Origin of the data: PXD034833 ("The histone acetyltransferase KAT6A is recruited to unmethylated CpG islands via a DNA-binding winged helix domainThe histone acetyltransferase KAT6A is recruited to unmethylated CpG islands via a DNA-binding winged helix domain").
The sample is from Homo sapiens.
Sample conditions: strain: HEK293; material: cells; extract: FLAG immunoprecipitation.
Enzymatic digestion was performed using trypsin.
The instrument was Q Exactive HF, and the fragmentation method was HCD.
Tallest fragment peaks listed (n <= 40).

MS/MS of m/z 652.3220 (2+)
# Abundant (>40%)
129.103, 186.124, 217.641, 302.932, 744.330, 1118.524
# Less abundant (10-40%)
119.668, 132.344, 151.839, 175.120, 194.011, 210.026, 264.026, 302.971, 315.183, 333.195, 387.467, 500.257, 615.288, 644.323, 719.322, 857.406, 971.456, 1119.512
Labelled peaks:
y6	744.330
b2	186.124
y9	1118.524
y8	971.456
y5	615.288
y7	857.406
b3	333.195
y4	500.257
y1	175.120
b3-H2O	315.183
Putative IDs: {"GKFNLEDTSHR": "99%"}
PTMs: none; Theoretical neutral mass: 1302.6317 Da; Mass error: -1.7 ppm; Matched intensity: 43%; Protein match: DBF4-type zinc finger-containing protein 2 (ZDBF2, Q9HCK1)